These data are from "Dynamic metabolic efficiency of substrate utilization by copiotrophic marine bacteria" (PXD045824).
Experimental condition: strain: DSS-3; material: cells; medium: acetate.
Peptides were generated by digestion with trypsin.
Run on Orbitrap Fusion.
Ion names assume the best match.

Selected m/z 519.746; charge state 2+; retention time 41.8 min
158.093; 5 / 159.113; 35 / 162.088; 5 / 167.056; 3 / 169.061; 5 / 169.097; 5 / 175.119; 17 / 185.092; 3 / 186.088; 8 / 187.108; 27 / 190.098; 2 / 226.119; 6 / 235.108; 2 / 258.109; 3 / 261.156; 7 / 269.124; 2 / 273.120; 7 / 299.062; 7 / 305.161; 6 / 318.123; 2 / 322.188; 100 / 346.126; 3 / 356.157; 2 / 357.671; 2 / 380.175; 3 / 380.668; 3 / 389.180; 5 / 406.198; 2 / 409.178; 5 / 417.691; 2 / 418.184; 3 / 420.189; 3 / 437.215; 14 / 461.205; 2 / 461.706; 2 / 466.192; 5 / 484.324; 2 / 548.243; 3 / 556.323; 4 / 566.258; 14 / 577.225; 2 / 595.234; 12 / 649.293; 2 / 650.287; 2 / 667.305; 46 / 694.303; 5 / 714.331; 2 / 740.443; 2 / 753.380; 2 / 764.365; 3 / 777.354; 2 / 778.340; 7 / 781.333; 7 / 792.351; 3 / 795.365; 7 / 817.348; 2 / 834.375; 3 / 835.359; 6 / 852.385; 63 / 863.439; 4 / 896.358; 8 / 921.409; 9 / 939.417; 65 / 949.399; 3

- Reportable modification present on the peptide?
  No, there is none to report.

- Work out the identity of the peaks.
  158.09 (y1-17) | 159.11 (a2) | 169.10 (b2-18) | 175.12 (y1) | 186.09 (internal-GQ) | 187.11 (b2) | 226.12 (b3-18) | 273.12 (internal-SGQ) | 305.16 (y2-17) | 322.19 (y2) | 346.13 (internal-TED) | 389.18 (y6-18(2+)) | 417.69 (y7-18(2+)) | 418.18 (y7-17(2+)) | 420.19 (y3-17) | 437.22 (y3) | 461.21 (y8-18(2+)) | 461.71 (y8-18(2+) 13C) | 548.24 (y4-18) | 566.26 (y4) | 649.29 (y5-18) | 667.31 (y5) | 777.35 (y6-18) | 778.34 (y6-17) | 795.37 (y6) | 834.38 (y7-18) | 835.36 (y7-17) | 852.39 (y7) | 921.41 (y8-18) | 939.42 (y8)

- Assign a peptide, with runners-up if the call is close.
  VSGQTEDFR
Estimated confidence: firm, 99%
Runners-up: none